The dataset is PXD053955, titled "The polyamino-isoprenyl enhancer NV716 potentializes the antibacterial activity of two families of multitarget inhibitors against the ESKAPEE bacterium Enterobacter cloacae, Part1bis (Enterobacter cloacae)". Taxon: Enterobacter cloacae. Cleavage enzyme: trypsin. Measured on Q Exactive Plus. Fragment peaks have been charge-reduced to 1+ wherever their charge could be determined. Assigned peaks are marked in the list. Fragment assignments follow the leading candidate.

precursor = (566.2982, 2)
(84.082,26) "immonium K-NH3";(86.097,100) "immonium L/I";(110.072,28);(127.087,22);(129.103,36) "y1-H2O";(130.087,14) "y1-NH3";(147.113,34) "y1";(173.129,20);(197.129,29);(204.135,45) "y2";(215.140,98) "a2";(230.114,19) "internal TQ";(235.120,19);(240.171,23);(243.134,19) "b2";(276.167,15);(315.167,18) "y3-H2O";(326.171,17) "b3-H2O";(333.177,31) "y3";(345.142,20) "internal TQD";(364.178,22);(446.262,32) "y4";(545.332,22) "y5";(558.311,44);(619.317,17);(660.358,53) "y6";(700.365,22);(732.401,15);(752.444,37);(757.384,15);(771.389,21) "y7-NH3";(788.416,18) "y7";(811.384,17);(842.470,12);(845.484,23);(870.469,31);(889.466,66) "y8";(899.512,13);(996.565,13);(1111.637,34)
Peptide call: EITQDVIEGK
Estimated probability: 99%
Close rivals: none
Chemical formula: C48H82N12O19
Explained intensity: 59%
Cleavages seen: 8 of 9
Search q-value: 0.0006
Protein match: 6-phospho-beta-glucosidase BglA (bglA, A0A7H8UGE5)
Residues: 48-57
Protein's organism: Enterobacter cloacae
Neutral mass: 1130.582 Da